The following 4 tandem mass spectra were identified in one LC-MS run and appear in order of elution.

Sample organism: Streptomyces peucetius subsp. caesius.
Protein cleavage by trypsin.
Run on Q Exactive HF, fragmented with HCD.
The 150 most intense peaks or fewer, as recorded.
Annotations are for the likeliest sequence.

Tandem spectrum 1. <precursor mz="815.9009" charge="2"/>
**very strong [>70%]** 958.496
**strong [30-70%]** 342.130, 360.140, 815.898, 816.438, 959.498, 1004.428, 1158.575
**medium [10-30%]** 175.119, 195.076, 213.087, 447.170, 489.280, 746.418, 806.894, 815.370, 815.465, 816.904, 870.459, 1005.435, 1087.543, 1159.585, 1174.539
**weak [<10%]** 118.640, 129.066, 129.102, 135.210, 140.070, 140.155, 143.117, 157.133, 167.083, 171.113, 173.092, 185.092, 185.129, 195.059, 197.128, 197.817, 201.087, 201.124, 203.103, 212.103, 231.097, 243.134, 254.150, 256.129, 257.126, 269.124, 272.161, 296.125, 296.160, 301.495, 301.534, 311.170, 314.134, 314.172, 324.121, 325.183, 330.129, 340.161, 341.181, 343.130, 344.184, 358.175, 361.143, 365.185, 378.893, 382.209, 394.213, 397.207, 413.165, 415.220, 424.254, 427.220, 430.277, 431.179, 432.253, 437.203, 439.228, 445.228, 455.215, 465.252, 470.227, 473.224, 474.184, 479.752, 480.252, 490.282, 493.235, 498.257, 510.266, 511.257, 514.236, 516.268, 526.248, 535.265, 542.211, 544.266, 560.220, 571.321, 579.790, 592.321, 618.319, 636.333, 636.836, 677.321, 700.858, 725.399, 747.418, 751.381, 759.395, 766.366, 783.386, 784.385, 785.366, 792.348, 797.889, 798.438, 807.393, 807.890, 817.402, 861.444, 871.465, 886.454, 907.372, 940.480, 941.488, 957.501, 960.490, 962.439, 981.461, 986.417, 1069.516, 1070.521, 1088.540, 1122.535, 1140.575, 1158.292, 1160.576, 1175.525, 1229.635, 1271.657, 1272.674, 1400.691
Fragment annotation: 175.119 is y(1) +R, 432.253 is y(4) +GSL, 489.280 is y(5) +G, 618.319 is y(6) +E, 746.418 is y(7) +K, 861.444 is y(8) +D, 958.496 is y(9) +P, 479.752 is y(9)++, 1087.543 is y(10) +E, 1158.575 is y(11) +A, 579.790 is y(11)++, 1271.657 is y(12) +I, 636.333 is y(12)++, 1400.691 is y(13) +E, 700.858 is y(13)++, 751.381 is y(14)++ +T, 231.097 is b(2) +ET, 360.140 is b(3) +E, 473.224 is b(4) +I, 544.266 is b(5) +A, 940.480 is y(9)-H2O, 1069.516 is y(10)-H2O, 535.265 is y(10)-H2O++, 1140.575 is y(11)-H2O, 213.087 is b(2)-H2O, 342.130 is b(3)-H2O, 455.215 is b(4)-H2O, 526.248 is b(5)-H2O, 203.103 is a(2), 445.228 is a(4), 516.268 is a(5), 806.894 is prec-H2O++, 815.898 is prec++, 157.133 is int IA-CO, 173.092 is int AE-CO, 185.129 is int IA, 201.087 is int AE, 201.124 is int SL, 243.134 is int EI, 296.160 is int EIA-H2O, 314.172 is int EIA, 341.181 is int PDK, 344.184 is int TEI, 413.165 is int AEPD, 415.220 is int TEIA, 470.227 is int EPDK, 343.130 is b(3)-H2O isotope, 361.143 is b(3) isotope, 480.252 is y(9)++ isotope, 490.282 is y(5) isotope, 636.836 is y(12)++ isotope, 747.418 is y(7) isotope, 807.393 is prec-H2O++ isotope, 807.890 is prec-H2O++ 2nd isotope, 959.498 is y(9) isotope, 1070.521 is y(10)-H2O isotope, 1088.540 is y(10) isotope, 1159.585 is y(11) isotope
Candidates:
- ETEIAEPDKEGGSLR | 99%
Monoisotopic mass: 1629.7846 Da | Error: +1.6 ppm | Intensity explained: 58% | From protein: citrate synthase (unknown stereospecificity) (OGH68_15845, A0ABY6I728) | Protein positions: 15-29 | Residues whose order the peaks leave open: G12-L14

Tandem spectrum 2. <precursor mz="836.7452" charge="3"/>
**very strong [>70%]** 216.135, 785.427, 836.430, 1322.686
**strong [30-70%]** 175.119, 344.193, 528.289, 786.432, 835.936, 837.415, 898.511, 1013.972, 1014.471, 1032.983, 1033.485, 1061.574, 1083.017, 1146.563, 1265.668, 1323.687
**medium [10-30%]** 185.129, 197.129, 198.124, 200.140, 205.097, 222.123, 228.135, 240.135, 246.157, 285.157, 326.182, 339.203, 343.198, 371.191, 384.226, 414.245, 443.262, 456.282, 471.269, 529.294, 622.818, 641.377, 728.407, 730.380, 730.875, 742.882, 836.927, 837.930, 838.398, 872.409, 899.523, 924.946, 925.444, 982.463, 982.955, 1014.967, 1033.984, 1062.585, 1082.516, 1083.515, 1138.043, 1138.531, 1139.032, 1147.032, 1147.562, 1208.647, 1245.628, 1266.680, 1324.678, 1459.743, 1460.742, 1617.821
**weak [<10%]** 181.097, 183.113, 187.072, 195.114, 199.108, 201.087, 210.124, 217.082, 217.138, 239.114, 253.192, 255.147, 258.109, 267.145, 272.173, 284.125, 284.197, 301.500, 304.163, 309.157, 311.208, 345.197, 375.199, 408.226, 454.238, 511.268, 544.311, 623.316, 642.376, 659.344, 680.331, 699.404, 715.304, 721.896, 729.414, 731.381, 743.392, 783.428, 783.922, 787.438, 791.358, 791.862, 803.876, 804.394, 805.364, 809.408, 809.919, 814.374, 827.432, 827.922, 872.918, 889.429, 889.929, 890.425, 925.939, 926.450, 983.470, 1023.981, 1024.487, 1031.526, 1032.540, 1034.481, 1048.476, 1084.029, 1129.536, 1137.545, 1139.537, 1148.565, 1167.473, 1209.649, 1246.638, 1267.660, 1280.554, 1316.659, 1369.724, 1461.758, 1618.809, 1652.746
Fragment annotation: 175.119 is y(1) +R, 246.157 is y(2) +A, 414.245 is y(4) +PA, 471.269 is y(5) +G, 528.289 is y(6) +G, 641.377 is y(7) +I, 728.407 is y(8) +S, 785.427 is y(9) +G, 898.511 is y(10) +L, 1061.574 is y(11) +Y, 1208.647 is y(12) +F, 1265.668 is y(13) +G, 1322.686 is y(14) +G, 1459.743 is y(15) +H, 1617.821 is y(17) +GT, 809.408 is y(17)++, 889.429 is y(18)++ +C[Carbamidomethyl], 924.946 is y(19)++ +A, 982.463 is y(20)++ +D, 1032.983 is y(21)++ +T, 1082.516 is y(22)++ +V, 216.135 is b(2) +SK, 344.193 is b(3) +Q, 443.262 is b(4) +V, 544.311 is b(5) +T, 659.344 is b(6) +D, 730.380 is b(7) +A, 1048.476 is b(10) +C[Carbamidomethyl]GT, 805.364 is b(15)++, 454.238 is y(5)-NH3, 511.268 is y(6)-NH3, 1023.981 is y(21)-H2O++, 1137.545 is y(23)-H2O++, 1138.043 is y(23)-NH3++, 198.124 is b(2)-H2O, 199.108 is b(2)-NH3, 326.182 is b(3)-H2O, 187.072 is int DA, 200.140 is int QV-CO, 205.097 is int GF, 217.082 is int TD, 228.135 is int QV, 239.114 is int TH, 240.135 is int PAA, 217.138 is b(2) isotope, 345.197 is b(3) isotope, 529.294 is y(6) isotope, 642.376 is y(7) isotope, 729.414 is y(8) isotope, 731.381 is b(7) isotope, 786.432 is y(9) isotope, 787.438 is y(9) 2nd isotope, 889.929 is y(18)++ isotope, 890.425 is y(18)++ 2nd isotope, 925.444 is y(19)++ isotope, 925.939 is y(19)++ 2nd isotope, 1024.487 is y(21)-H2O++ isotope, 1033.485 is y(21)++ isotope, 1033.984 is y(21)++ 2nd isotope, 1034.481 is y(21)++ 3rd isotope, 1062.585 is y(11) isotope, 1083.017 is y(22)++ isotope, 1083.515 is y(22)++ 2nd isotope, 1209.649 is y(12) isotope, 1266.680 is y(13) isotope, 1323.687 is y(14) isotope, 1460.742 is y(15) isotope
Candidates:
- SKQVTDAC[Carbamidomethyl]GTHGGFYLGSIGGPAAR selected as M+1 | 99%
Monoisotopic mass: 2506.2023 Da | Intensity explained: 58% | Residues whose order the peaks leave open: S1-K2, G9-T10, P22-A23

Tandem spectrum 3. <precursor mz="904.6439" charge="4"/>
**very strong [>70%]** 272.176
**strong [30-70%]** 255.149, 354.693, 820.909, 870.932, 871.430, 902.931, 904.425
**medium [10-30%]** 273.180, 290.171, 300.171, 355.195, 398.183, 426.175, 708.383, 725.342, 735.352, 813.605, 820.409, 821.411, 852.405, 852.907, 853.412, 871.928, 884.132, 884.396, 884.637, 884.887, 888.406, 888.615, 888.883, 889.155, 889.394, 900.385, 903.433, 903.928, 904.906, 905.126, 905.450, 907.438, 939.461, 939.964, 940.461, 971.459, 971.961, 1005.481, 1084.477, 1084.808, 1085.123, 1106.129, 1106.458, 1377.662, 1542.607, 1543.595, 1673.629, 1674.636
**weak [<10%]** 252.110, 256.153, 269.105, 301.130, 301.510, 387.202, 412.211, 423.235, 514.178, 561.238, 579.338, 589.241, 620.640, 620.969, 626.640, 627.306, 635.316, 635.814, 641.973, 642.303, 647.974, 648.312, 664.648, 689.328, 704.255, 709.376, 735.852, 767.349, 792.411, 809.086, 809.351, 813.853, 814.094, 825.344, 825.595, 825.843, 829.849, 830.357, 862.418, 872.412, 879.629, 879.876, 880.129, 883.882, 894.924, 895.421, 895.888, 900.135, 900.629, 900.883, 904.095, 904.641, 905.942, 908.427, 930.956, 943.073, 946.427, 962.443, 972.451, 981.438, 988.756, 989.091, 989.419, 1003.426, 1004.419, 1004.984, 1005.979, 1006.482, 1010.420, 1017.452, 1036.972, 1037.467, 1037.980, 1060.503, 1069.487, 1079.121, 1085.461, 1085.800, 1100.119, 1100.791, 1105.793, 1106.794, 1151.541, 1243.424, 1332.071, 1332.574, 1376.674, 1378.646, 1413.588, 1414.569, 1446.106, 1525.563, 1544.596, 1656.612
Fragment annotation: 423.235 is y(3) +FTR, 579.338 is y(4) +R, 290.171 is y(4)++, 708.383 is y(5) +E, 354.693 is y(5)++, 412.211 is y(6)++ +D, 767.349 is y(12)++, 852.405 is y(14)++ +GL, 902.931 is y(15)++ +T, 971.459 is y(16)++ +H, 647.974 is y(16)+++, 1036.972 is y(17)++ +M, 1105.793 is y(27)+++, 300.171 is b(2) +WI, 387.202 is b(3) +S, 725.342 is b(6) +SNH, 888.406 is b(7) +Y, 1003.426 is b(8) +D, 1542.607 is b(12), 1673.629 is b(13) +M, 907.438 is y(7)-NH3, 735.352 is y(12)-CH4SO++, 820.409 is y(14)-CH4SO++, 870.932 is y(15)-CH4SO++, 939.461 is y(16)-CH4SO++, 962.443 is y(16)-H2O++, 1004.984 is y(17)-CH4SO++, 1525.563 is b(12)-NH3, 1656.612 is b(13)-NH3, 272.176 is a(2), 900.135 is prec-NH3++++, 426.175 is int SSNH, 273.180 is a(2) isotope, 355.195 is y(5)++ isotope, 648.312 is y(16)+++ isotope, 735.852 is y(12)-CH4SO++ isotope, 820.909 is y(14)-CH4SO++ isotope, 821.411 is y(14)-CH4SO++ 2nd isotope, 852.907 is y(14)++ isotope, 853.412 is y(14)++ 2nd isotope, 871.430 is y(15)-CH4SO++ isotope, 871.928 is y(15)-CH4SO++ 2nd isotope, 900.385 is prec-NH3++++ isotope, 900.629 is prec-NH3++++ 2nd isotope, 900.883 is prec-NH3++++ 3rd isotope, 903.433 is y(15)++ isotope, 903.928 is y(15)++ 2nd isotope, 939.964 is y(16)-CH4SO++ isotope, 940.461 is y(16)-CH4SO++ 2nd isotope, 971.961 is y(16)++ isotope, 1005.481 is y(17)-CH4SO++ isotope, 1005.979 is y(17)-CH4SO++ 2nd isotope, 1006.482 is y(17)-CH4SO++ 3rd isotope, 1037.467 is y(17)++ isotope, 1106.129 is y(27)+++ isotope, 1106.458 is y(27)+++ 2nd isotope, 1106.794 is y(27)+++ 3rd isotope, 1674.636 is b(13) isotope
Candidates:
- WISSNHYDC[Carbamidomethyl]SYEMHTGLAEM[Oxidation]YVTDERFTR selected as M+1 | 99%
Monoisotopic mass: 3613.5337 Da | Intensity explained: 54% | Residues whose order the peaks leave open: W1-I2, S4-H6, C9-E12, G16-L17, A18-T23, F27-R29

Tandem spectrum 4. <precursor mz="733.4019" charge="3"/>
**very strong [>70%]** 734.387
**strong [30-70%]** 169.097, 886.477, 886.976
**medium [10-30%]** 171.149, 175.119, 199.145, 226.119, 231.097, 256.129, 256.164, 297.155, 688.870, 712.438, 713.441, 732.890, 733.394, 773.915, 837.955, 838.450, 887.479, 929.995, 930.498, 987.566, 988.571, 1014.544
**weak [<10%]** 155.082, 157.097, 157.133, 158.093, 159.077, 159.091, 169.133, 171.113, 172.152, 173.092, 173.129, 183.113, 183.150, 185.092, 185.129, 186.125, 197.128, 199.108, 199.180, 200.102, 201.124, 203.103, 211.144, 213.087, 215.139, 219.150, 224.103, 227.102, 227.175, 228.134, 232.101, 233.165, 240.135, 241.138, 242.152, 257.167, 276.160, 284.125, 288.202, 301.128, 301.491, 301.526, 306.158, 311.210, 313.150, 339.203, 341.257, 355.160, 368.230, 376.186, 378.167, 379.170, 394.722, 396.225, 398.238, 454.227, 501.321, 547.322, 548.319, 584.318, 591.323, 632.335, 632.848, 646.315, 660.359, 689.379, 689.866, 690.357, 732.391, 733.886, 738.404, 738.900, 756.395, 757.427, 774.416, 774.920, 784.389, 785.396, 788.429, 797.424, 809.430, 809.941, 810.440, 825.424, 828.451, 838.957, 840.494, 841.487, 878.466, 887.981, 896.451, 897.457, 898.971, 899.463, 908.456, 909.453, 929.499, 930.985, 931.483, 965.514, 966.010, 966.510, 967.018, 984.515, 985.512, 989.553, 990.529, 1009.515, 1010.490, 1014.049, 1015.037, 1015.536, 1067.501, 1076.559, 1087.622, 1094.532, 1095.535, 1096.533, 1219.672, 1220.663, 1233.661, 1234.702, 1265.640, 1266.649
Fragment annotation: 175.119 is y(1) +R, 501.321 is y(4) +AVR, 788.429 is y(7) +SAE, 394.722 is y(7)++, 660.359 is y(12)++, 688.870 is y(13)++ +G, 738.404 is y(14)++ +V, 773.915 is y(15)++ +A, 837.955 is y(17)++ +GA, 886.477 is y(18)++ +P, 929.995 is y(19)++ +S, 965.514 is y(20)++ +A, 1014.049 is y(21)++ +P, 171.113 is b(2) +GI, 339.203 is b(4) +PA, 878.466 is b(11), 158.093 is y(1)-NH3, 311.210 is a(4), 200.102 is int GAA, 226.119 is int PGA, 228.134 is int AVG, 242.152 is int AAV, 256.129 is int PAS, 297.155 is int PGAA, 313.150 is int ASPG, 396.225 is int PGAAV, 738.900 is y(14)++ isotope, 774.416 is y(15)++ isotope, 774.920 is y(15)++ 2nd isotope, 838.450 is y(17)++ isotope, 838.957 is y(17)++ 2nd isotope, 886.976 is y(18)++ isotope, 887.479 is y(18)++ 2nd isotope, 887.981 is y(18)++ 3rd isotope, 930.498 is y(19)++ isotope, 966.010 is y(20)++ isotope, 966.510 is y(20)++ 2nd isotope, 967.018 is y(20)++ 3rd isotope, 1014.544 is y(21)++ isotope, 1015.037 is y(21)++ 2nd isotope, 1015.536 is y(21)++ 3rd isotope
Candidates:
- GIPASPGAAVGAVVFDSAEAVRR selected as M+1 | 99%
Monoisotopic mass: 2196.1651 Da | Intensity explained: 36% | Residues whose order the peaks leave open: G1-I2, G7-A8, A12-D16, S17-E19, A20-R22